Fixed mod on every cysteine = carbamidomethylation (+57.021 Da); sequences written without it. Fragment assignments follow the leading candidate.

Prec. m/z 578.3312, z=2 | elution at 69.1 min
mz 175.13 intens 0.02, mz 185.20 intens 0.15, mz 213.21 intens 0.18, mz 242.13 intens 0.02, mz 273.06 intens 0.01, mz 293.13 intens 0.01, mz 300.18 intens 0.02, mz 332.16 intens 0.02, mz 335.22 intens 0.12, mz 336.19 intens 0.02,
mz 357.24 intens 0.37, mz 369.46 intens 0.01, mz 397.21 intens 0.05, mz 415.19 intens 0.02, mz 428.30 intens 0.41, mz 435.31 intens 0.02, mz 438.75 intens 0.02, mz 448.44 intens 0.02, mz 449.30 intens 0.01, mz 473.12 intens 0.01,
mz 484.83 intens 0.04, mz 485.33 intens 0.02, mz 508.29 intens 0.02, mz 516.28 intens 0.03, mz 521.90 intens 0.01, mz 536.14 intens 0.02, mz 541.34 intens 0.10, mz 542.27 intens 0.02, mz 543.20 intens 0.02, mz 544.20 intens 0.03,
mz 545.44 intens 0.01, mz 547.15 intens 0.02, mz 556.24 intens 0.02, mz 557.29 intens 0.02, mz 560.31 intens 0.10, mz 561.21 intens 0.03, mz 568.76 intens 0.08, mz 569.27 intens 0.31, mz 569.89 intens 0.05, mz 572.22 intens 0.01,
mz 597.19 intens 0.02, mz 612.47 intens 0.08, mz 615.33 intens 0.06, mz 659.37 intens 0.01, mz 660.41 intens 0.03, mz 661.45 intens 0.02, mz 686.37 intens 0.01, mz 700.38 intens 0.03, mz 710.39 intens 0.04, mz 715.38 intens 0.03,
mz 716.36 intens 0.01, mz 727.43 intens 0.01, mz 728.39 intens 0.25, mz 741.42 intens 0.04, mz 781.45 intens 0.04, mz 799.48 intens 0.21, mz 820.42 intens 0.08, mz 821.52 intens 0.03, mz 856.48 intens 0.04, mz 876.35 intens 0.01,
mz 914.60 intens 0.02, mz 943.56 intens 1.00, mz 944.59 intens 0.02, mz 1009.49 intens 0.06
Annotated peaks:
m/z 357.24: y3
m/z 428.30: y4
m/z 541.34: y5
m/z 612.47: y6
m/z 741.42: y7
m/z 856.48: y8
m/z 943.56: y9
m/z 213.21: b2
m/z 300.18: b3
m/z 544.20: b5
m/z 615.33: b6
m/z 728.39: b7
m/z 799.48: b8
m/z 1009.49: b10
m/z 242.13: y2-H2O
m/z 397.21: b4-H2O
m/z 710.39: b7-H2O
m/z 781.45: b8-H2O
m/z 185.20: a2
m/z 516.28: a5
m/z 700.38: a7
m/z 569.27: parent-H2O^2
m/z 542.27: y5 M+1
m/z 944.59: y9 M+1
Assignment: LVSDEALAPLK
Estimated confidence: 99%
Modified residues: none
Chemical formula: C52H90N12O17
Monoisotopic mass: 1154.6547 Da
Intensity explained: 77%
Bond coverage: 8 of 10
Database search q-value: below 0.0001
Protein match: Lipocalin/cytosolic fatty-acid binding domain-containing protein (AB1Y20_011068, A0AB34IN92)
Position in protein: 134-144
Observed mass: 1154.648 Da

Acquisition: The sample derives from Prymnesium parvum. Recorded for this sample: strain: 12B1; material: lyophilized cell pellet; extract: tryptic peptides (urea/SDS lysate). Digest: trypsin. Instrument: Orbitrap Fusion (fragmentation by CID). Expect fragment mass errors of up to 0.5 m/z.